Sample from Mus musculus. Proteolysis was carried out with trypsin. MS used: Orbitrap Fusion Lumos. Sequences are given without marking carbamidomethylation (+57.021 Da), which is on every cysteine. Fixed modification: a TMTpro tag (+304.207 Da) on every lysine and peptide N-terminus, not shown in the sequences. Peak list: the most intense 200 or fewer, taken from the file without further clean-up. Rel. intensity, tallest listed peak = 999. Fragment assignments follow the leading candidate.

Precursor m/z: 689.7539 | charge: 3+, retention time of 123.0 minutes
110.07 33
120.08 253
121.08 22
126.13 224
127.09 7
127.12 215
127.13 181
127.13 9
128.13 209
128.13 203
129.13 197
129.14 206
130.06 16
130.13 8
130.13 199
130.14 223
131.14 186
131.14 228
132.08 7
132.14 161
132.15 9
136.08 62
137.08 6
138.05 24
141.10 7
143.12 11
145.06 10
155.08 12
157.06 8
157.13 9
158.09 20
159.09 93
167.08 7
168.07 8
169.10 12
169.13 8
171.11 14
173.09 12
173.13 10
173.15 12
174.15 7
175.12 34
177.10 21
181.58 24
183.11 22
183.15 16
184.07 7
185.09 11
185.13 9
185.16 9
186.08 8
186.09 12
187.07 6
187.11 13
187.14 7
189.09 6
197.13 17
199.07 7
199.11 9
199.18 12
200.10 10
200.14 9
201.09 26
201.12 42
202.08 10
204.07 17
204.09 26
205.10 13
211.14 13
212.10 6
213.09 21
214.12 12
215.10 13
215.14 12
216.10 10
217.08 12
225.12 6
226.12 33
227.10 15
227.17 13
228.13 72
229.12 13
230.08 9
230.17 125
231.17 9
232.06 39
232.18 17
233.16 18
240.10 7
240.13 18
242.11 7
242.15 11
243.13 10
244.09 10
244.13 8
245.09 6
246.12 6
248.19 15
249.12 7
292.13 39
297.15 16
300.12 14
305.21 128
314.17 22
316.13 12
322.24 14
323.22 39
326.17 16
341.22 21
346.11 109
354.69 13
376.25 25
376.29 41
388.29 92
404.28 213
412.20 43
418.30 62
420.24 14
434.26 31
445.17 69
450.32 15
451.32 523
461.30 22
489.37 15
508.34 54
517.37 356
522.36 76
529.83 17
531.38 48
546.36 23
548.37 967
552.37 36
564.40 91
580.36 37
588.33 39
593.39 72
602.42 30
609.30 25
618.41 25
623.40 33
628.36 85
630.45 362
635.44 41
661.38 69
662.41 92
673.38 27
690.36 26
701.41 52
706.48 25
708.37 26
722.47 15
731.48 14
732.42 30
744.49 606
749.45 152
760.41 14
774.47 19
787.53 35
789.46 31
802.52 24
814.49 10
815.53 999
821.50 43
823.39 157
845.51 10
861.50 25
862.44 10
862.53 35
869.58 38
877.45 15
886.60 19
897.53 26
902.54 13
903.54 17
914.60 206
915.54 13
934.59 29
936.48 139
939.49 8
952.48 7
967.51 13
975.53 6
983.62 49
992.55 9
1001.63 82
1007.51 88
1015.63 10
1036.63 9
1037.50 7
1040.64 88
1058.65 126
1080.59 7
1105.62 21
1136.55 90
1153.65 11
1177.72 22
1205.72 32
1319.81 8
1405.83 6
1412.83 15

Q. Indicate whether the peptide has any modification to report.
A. No, there is none to report.

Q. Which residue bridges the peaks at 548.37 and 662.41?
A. The gap equals 114.04 and corresponds to asparagine (N), which has a residue mass of 114.04.

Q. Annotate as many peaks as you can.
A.
- immonium F, 120.08
- immonium F isotope, 121.08
- reporter, 126.13
- reporter, 127.12
- reporter, 127.13
- reporter, 127.13
- reporter, 128.13
- reporter, 128.13
- reporter, 129.13
- reporter, 129.14
- reporter, 130.13
- reporter, 130.13
- reporter, 130.14
- reporter, 131.14
- reporter, 131.14
- reporter, 132.14
- reporter, 132.15
- int. AV-CO, 143.12
- int. SG, 145.06
- int. NA-CO, 158.09
- int. VS-H2O, 169.10
- int. AV, 171.11
- int. LS-CO, 173.13
- int. GF-CO, 177.10
- int. LS-H2O, 183.11
- int. SN-H2O, 184.07
- int. NA, 186.09
- int. VS, 187.11
- int. IL-CO, 199.18
- int. LN-CO, 200.14
- int. LS, 201.12
- int. SN, 202.08
- int. GF, 205.10
- int. NP, 212.10
- int. VSG-H2O, 226.12
- int. IL, 227.17
- int. LN, 228.13
- int. VSG, 244.13
- int. SGF, 292.13
- intact tag, 305.21
- int. ILN, 341.22
- a1, 376.29
- b1, 404.28
- y1, 451.32
- a2, 489.37
- b2, 517.37
- y2, 548.37
- b3, 630.45
- y3, 662.41
- y4-NH3, 732.42
- b4, 744.49
- y4, 749.45
- a5, 787.53
- b5, 815.53
- y5-NH3, 845.51
- y5, 862.53
- a6, 886.60
- b6, 914.60
- b7-H2O, 983.62
- b7, 1001.63
- b8-H2O, 1040.64
- b8, 1058.65
- y8, 1153.65
- a9, 1177.72
- b9, 1205.72
- b11, 1405.83

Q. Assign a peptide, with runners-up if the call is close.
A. VILNAVSGFLSNPK (99%)

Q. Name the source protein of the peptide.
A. Torsin-1A (Tor1a, Q9ER39), residues 79 to 92.

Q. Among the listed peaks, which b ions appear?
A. b1, b2, b3, b4, b5, b6, b7, b8, b9 and b11.

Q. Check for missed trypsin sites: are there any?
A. None.